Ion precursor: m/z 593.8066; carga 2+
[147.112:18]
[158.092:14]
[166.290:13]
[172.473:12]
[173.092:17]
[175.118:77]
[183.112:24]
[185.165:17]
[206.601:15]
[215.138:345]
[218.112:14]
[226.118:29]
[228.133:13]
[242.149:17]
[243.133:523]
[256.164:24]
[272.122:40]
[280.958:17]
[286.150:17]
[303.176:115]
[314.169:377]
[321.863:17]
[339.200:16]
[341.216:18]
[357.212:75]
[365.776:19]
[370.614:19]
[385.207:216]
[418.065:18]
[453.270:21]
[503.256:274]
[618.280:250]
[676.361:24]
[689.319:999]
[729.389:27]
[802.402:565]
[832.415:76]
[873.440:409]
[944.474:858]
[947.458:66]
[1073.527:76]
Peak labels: y1-NH3 158.092, y1 175.118, a2 215.138, b2 243.133, internal AAI 256.164, internal EAA 272.122, y2-NH3 286.150, y2 303.176, b3 314.169, a4 357.212, b4 385.207, y4 503.256, y5 618.280, y6 689.319, y7 802.402, y8 873.440, y9 944.474, y10 1073.527
Best hit: LEAAIADAEQR (99%)
Mods: none
Theoretical neutral mass: 1185.5990 Da
Cleavages seen: 9 of 10
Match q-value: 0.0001
Cleavage: one end was not made by the enzyme

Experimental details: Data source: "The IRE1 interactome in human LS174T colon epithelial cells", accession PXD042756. organism=Homo sapiens. Digestion enzyme: trypsin. The measurements were made on Q Exactive. Multiply charged fragments may be listed at their singly charged m/z, since the data were charge-deconvoluted.